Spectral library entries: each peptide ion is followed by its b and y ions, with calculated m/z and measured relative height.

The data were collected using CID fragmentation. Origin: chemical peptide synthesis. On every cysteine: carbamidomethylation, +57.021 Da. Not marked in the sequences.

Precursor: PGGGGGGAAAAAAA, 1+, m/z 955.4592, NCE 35
326.146=2 = b5+
383.167=3 = b6+
440.189=5 = b7+
511.226=18 = b8+
582.263=31 = b9+
653.300=38 = b10+
724.337=64 = b11+
744.363=1 = y11+
795.374=97 = b12+
801.385=6 = y12+
858.406=1 = y13+
866.411=100 = b13+

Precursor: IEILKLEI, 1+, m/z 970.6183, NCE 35
356.218=18 = b3+
469.302=17 = b4+
502.324=11 = y4+
597.397=24 = b5+
615.408=11 = y5+
710.481=90 = b6+
728.492=11 = y6+
839.524=100 = b7+
857.534=12 = y7+

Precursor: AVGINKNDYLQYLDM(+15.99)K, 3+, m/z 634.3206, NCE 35
294.148=6 = y2+
341.218=4 = b4+
343.165=2 = y5++
407.194=7 = y6++
409.175=16 = y3+
455.261=2 = b5+
463.736=8 = y7++
488.248=4 = b9++
522.259=17 = y4+
545.268=24 = y8++
583.356=2 = b6+
608.820=42 = b11++
685.323=39 = y5+
690.351=25 = b12++
697.399=1 = b7+
746.893=16 = b13++
780.872=21 = y12++
804.407=8 = b14++
812.426=4 = b8+
813.381=24 = y6+
837.414=12 = y13++
865.925=100 = y14++
877.925=3 = b15++
926.465=6 = y7+
975.489=12 = b9+
1088.573=7 = b10+
1089.529=4 = y8+

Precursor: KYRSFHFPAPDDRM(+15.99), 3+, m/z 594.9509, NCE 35
322.154=2 = y2+
325.134=5 = y5++
409.179=19 = y7++
410.217=9 = b6++
437.181=10 = y3+
448.267=1 = b3+
482.713=12 = y8++
483.751=100 = b7++
532.277=4 = b8++
551.243=2 = y9++
552.208=2 = y4+
567.796=16 = b9++
649.261=21 = y5+
673.836=16 = b11++
720.298=4 = y6+
731.349=5 = b12++
809.400=4 = b13++
817.351=47 = y7+
819.426=12 = b6+
827.875=5 = y13++
964.419=2 = y8+
966.494=18 = b7+

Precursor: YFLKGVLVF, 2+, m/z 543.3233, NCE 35
166.086=26 = y1+
265.155=27 = y2+
311.139=24 = b2+
378.239=8 = y3+
411.250=6 = b7++
424.223=9 = b3+
460.784=38 = b8++
461.792=12 = y8++
534.329=17 = y5+
552.318=3 = b4+
662.424=9 = y6+
708.408=19 = b6+
775.508=50 = y7+
821.492=64 = b7+
920.560=100 = b8+
922.576=3 = y8+

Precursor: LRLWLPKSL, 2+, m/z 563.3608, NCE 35
219.134=5 = y2+
270.192=2 = b2+
341.724=1 = b5++
347.229=3 = y3+
383.277=1 = b3+
390.250=6 = b6++
444.282=28 = y4+
454.297=3 = b7++
497.813=46 = b8++
506.819=14 = y8++
557.366=2 = y5+
569.356=6 = b4+
682.440=100 = b5+
779.493=3 = b6+
856.529=2 = y7+
907.588=21 = b7+

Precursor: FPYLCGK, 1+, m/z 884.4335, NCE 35
364.165=63 = y3+
408.192=21 = b3+
477.249=100 = y4+
521.276=25 = b4+
640.312=85 = y5+
681.307=75 = b5+
737.365=52 = y6+
738.328=60 = b6+

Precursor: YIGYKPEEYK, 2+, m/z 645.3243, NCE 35
277.155=11 = b2+
310.176=42 = y2+
334.176=10 = b3+
397.208=3 = y6++
439.219=6 = y3+
478.740=2 = y7++
490.740=1 = b8++
497.239=6 = b4+
507.251=79 = y8++
563.793=28 = y9++
568.261=2 = y4+
572.271=1 = b9++
625.334=5 = b5+
665.314=49 = y5+
793.409=26 = y6+
851.430=8 = b7+
956.472=9 = y7+
980.472=65 = b8+
1013.494=100 = y8+
1126.578=2 = y9+
1143.536=13 = b9+

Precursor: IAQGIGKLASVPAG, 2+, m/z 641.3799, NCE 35
244.129=47 = y3+
343.198=5 = y4+
430.230=4 = y5+
483.293=5 = b5+
501.267=1 = y6+
519.819=3 = b11++
540.314=4 = b6+
549.319=7 = y12++
568.345=4 = b12++
603.864=11 = b13++
614.351=5 = y7+
668.409=2 = b7+
742.446=2 = y8+
781.493=3 = b8+
799.467=12 = y9+
852.530=15 = b9+
939.562=6 = b10+
969.573=3 = y11+
1038.631=100 = b11+

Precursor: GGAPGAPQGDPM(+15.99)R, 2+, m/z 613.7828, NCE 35
340.162=1 = b5+
408.687=1 = y7++
411.199=19 = b6+
419.207=11 = y3+
521.243=100 = y10++
556.761=6 = y11++
591.255=3 = y5+
636.310=1 = b8+
808.358=7 = b10+
816.367=35 = y7+
887.404=2 = y8+
944.425=1 = y9+
1041.478=2 = y10+

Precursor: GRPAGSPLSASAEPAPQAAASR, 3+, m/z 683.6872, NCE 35
262.151=1 = y2+
350.690=7 = y7++
404.225=1 = y4+
434.735=23 = y9++
447.743=1 = b10++
475.262=2 = y5+
491.259=4 = b11++
499.257=4 = y10++
526.273=1 = b6+
526.778=14 = b12++
534.775=1 = y11++
578.291=2 = y12++
591.299=100 = b13++
639.826=4 = b14++
657.326=1 = y14++
675.344=7 = b15++
700.374=8 = y7+
771.411=2 = y8+
823.442=2 = b9+
858.937=3 = b19++
868.464=57 = y9+
869.940=26 = y19++
894.479=6 = b10+
937.971=1 = b21++
981.511=2 = b11+
997.506=10 = y10+
1052.548=3 = b12+
1068.543=2 = y11+
1181.591=10 = b13+

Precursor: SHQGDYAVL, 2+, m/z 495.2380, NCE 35
231.170=5 = y2+
380.156=5 = b7++
429.691=100 = b8++
465.271=1 = y4+
525.205=2 = b5+
688.269=1 = b6+
759.306=18 = b7+
858.374=27 = b8+

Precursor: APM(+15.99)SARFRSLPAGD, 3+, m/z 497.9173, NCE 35
169.097=2 = b2+
191.066=5 = y2+
359.156=8 = y4+
389.189=1 = b7++
403.165=2 = b4+
431.725=6 = y8++
467.240=5 = b8++
472.240=6 = y5+
474.202=100 = b5+
509.775=2 = y9++
510.756=2 = b9++
545.294=1 = y10++
559.272=1 = y6+
567.298=31 = b10++
588.810=10 = y11++
615.824=3 = b11++
630.303=12 = b6+
651.343=49 = b12++
662.327=28 = y12++
679.854=48 = b13++
710.854=13 = y13++
862.442=2 = y8+